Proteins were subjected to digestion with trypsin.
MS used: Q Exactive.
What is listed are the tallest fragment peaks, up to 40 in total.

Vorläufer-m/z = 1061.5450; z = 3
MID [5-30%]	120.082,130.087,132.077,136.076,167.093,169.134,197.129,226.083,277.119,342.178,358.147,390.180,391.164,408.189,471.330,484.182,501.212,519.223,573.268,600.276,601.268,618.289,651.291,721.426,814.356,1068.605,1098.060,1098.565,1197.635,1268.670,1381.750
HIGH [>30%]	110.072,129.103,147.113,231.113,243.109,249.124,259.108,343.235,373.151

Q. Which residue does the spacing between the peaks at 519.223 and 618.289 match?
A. The distance between the peaks is 99.066, which fits the residue mass of valine (V), 99.068.

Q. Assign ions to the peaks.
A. {"y1 +K": 147.113, "y3 +PV": 343.235, "y4 +K": 471.330, "y6 +SY": 721.426, "y9 +FSI": 1068.605, "y10 +E": 1197.635, "y11 +A": 1268.670, "y12 +L": 1381.750, "y19^2": 1098.060, "b2 +EF": 277.119, "b3 +N": 391.164, "b4 +Q": 519.223, "b5 +V": 618.289, "y1-18": 129.103, "y1-17": 130.087, "b2-18": 259.108, "b3-18": 373.151, "b4-18": 501.212, "b5-18": 600.276, "b5-17": 601.268, "a2": 249.124, "int(PV-28)": 169.134, "int(PV)": 197.129, "int(NQ)": 243.109, "int(NQV)": 342.178, "int(FNQ)": 390.180, "int(PEMVGH)": 651.291, "imm. H": 110.072, "imm. F": 120.082, "imm. Y": 136.076, "y19^2 13C": 1098.565}

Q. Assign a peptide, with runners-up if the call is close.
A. EFNQVEIKPEMVGHYLAEFSISYKPVK (almost certain, 99%)

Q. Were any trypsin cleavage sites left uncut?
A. It has none.